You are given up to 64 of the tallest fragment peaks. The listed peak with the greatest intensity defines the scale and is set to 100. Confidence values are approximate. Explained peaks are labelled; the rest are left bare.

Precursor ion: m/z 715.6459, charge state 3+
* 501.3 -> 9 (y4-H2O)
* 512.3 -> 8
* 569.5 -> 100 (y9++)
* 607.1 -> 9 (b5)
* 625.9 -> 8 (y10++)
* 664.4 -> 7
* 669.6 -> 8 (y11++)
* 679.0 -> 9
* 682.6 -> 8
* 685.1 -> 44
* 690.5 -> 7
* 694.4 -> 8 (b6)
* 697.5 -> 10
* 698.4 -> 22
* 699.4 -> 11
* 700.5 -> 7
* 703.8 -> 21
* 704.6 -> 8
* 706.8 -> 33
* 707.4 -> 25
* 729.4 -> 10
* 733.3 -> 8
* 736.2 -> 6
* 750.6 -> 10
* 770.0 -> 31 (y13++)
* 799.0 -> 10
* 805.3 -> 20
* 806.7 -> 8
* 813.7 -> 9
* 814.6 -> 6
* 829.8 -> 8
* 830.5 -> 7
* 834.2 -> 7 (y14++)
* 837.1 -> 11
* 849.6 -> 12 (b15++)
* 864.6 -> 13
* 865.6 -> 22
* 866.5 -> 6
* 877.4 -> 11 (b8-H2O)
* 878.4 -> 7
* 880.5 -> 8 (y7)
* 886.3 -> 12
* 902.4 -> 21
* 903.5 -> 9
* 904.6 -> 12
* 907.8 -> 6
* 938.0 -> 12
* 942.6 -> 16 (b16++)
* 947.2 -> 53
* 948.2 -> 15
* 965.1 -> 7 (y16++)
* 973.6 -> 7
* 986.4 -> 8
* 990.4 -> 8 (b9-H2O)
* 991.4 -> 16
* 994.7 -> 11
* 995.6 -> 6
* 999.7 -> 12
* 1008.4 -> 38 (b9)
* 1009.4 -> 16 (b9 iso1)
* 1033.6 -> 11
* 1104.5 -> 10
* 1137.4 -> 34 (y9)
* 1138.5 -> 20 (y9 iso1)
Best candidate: SEDFQSNSLPC(cam)DFVAWDK, very strong
Mods: carbamidomethylation on C11
Calculated mass: 2143.9157 Da
Intensity explained: 37%
Bonds covered: 10 of 17
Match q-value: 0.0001

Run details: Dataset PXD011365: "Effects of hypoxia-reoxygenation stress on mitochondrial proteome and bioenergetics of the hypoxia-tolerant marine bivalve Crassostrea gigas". The sample under study is from Magallana gigas. For digestion, trypsin was used. Fragment m/z values are accurate only to about 0.5.